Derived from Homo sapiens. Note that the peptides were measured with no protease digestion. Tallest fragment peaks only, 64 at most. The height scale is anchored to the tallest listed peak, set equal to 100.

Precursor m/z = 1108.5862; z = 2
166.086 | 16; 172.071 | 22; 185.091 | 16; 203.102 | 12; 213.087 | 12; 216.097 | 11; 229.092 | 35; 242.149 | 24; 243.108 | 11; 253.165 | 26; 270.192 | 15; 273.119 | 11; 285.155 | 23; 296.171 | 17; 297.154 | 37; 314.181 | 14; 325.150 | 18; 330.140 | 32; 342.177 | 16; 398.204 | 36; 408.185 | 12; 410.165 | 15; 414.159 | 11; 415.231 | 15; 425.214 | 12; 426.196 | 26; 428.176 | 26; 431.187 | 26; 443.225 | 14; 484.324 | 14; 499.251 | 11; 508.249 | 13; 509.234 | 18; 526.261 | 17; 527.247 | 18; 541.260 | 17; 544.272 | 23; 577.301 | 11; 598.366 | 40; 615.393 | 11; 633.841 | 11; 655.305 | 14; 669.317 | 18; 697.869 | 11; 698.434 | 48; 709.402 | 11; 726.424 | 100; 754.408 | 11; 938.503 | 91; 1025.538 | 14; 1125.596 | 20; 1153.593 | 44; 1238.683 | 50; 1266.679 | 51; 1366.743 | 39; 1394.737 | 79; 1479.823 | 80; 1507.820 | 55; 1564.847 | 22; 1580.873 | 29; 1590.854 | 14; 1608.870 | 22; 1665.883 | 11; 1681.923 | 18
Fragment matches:
166.09 → y_1 +F
270.19 → b_2 +LR
484.32 → b_4 +TL
598.37 → b_5 +N
726.42 → b_6 +Q
938.50 → b_8 +PD
1025.54 → b_9 +S
1153.59 → b_10 +Q
577.30 → b_10++
1266.68 → b_11 +L
633.84 → b_11++
1394.74 → b_12 +Q
697.87 → b_12++
1507.82 → b_13 +L
754.41 → b_13++
1608.87 → b_14 +T
253.17 → b_2-NH3
709.40 → b_6-NH3
1590.85 → b_14-H2O
698.43 → a_6
1125.60 → a_10
1238.68 → a_11
1366.74 → a_12
1479.82 → a_13
1580.87 → a_14
229.09 → int GNG
273.12 → int TGN
285.16 → int NGL
330.14 → int TGNG
342.18 → int GNGL
428.18 → int QPDS
541.26 → int PDSQL
669.32 → int PDSQLQ
Possible identities:
* LRTLNQPDSQLQLTTGNGLF, probability 99%
PTMs: none
Chemical formula: C96H158N28O32
Theoretical neutral mass: 2215.1597 Da
Precursor error: -0.8 ppm
Share of listed intensity explained: 67%
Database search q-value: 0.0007
Species: Homo sapiens
Order not fixed by the main ion series: L1-R2, T3-L4, P7-D8, T15-L19